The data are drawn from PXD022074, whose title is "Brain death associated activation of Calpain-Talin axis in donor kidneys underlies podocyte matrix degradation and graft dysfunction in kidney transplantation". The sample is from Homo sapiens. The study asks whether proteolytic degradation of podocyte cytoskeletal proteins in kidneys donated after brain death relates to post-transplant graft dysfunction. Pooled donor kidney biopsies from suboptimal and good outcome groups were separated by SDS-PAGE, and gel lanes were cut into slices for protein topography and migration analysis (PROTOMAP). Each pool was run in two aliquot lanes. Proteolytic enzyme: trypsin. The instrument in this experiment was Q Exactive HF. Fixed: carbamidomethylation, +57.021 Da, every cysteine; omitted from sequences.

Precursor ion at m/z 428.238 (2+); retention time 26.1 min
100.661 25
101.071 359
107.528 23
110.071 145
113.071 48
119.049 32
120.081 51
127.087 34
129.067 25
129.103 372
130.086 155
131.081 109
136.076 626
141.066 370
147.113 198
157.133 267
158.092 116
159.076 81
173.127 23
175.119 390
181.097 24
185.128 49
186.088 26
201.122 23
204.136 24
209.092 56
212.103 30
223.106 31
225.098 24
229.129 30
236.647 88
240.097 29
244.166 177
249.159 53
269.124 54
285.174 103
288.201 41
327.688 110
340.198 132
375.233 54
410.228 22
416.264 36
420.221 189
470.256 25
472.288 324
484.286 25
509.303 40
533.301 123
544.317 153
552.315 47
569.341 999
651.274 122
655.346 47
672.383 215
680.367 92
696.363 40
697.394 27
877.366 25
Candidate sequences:
1. GTQPPSIR: confident, 99%
Modifications: none; Formula: C36H62N12O12; Explained intensity: 48%; Bonds covered: 6 of 7; Protein: tRNA-dihydrouridine(47) synthase [NAD(P)(+)]-like (DUS3L, Q96G46); Organism: Homo sapiens; Observed mass: 854.461 Da
What each peak is: 101.071 [immonium Q] | 131.081 [a2] | 141.066 [b2-H2O] | 158.092 [y1-NH3] | 159.076 [b2] | 173.127 [int SI-CO] | 175.119 [y1] | 201.122 [int SI] | 236.647 [y4 2+] | 269.124 [b3-H2O] | 285.174 [y5 2+] | 288.201 [y2] | 340.198 [y6-H2O 2+] | 375.233 [y3] | 472.288 [y4] | 552.315 [y5-NH3] | 569.341 [y5] | 680.367 [y6-NH3] | 697.394 [y6]